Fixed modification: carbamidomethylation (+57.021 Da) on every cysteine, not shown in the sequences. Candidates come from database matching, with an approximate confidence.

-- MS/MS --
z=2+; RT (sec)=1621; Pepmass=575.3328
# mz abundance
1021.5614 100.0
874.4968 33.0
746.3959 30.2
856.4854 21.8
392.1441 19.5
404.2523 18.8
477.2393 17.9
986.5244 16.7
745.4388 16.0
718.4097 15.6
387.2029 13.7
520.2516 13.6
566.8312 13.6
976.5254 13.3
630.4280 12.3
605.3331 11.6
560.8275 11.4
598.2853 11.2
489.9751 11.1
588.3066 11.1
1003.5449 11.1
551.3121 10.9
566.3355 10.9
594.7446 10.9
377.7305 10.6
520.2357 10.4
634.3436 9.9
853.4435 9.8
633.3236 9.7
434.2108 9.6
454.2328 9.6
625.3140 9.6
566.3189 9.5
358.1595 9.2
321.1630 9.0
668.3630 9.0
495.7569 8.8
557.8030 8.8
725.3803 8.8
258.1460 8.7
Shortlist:
- KFEDLIKEK (0.99)
Modifications: none
Error: +6.0 ppm
Explained intensity: 61%
Bonds covered: 7 of 8
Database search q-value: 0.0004
From protein: Small ribosomal subunit protein bS6 (rpsF, A0A3M7L809)
Precursor neutral mass: 1148.651 Da
Assigned peaks: [(258.1460, "y2-H2O"), (358.1595, "int EDL"), (387.2029, "b3-H2O"), (392.1441, "int FED"), (404.2523, "y3"), (520.2357, "b4"), (566.3189, "precursor-H2O^2"), (605.3331, "a5"), (630.4280, "y5"), (633.3236, "b5"), (718.4097, "a6"), (745.4388, "y6"), (746.3959, "b6"), (856.4854, "b7-H2O"), (874.4968, "b7"), (986.5244, "b8-NH3"), (1003.5449, "b8"), (1021.5614, "y8")]
Probably co-isolated: ANIQGTLGYSK/2 at m/z 576.31, with y4 454.2328, y6 668.3630, y7 725.3803, y8 853.4435

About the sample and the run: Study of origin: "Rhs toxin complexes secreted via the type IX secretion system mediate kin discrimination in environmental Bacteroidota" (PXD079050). The sample material stems from Chryseobacterium nematophagum. Sample details: material: culture supernatant (secreted proteins); genotype: wild type; time: overnight culture; extract: TCA precipitation. The peptides result from digestion with trypsin. Spectrometer: timsTOF HT.